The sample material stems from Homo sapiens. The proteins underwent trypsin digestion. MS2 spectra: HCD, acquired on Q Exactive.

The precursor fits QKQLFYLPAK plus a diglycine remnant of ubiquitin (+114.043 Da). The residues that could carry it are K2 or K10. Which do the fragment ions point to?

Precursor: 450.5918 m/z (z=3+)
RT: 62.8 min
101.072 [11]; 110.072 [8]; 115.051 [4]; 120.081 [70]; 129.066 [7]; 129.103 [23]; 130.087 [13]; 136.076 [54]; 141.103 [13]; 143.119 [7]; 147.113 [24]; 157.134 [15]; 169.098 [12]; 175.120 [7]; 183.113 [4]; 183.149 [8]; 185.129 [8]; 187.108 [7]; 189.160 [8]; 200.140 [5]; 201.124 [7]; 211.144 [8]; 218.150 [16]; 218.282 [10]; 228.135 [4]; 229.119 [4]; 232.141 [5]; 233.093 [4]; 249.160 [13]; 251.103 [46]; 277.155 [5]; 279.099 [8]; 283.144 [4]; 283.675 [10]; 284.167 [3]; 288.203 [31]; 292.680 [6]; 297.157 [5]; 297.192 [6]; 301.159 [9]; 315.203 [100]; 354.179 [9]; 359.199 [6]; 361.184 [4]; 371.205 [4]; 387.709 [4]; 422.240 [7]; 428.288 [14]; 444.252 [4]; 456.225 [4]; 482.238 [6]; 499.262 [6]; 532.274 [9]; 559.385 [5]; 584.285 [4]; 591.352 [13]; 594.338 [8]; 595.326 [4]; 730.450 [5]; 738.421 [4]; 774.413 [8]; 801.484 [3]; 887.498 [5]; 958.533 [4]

The fragment evidence, y1+ at 147.113, y2+ at 218.150 and y3+ at 315.203, agrees with K2 but not with K10. QK[GG]QLFYLPAK, modified at K2.

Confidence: secure, 99%
Fragment assignments: 147.113 = y1+, 218.150 = y2+, 315.203 = y3+, 428.288 = y4+, 591.352 = y5+, 738.421 = y6+, 371.205 = b2+, 499.262 = b3+, 129.103 = y1-H2O+, 130.087 = y1-NH3+, 200.140 = y2-H2O+, 201.124 = y2-NH3+, 297.192 = y3-H2O+, 354.179 = b2-NH3+, 482.238 = b3-NH3+, 594.338 = b4-H2O+, 595.326 = b4-NH3+, 101.072 = a1+, 141.103 = internal PA-CO, 169.098 = internal PA, 183.149 = internal LP-CO, 211.144 = internal LP, 249.160 = internal YL-CO, 277.155 = internal YL, 120.081 = immonium F, 136.076 = immonium Y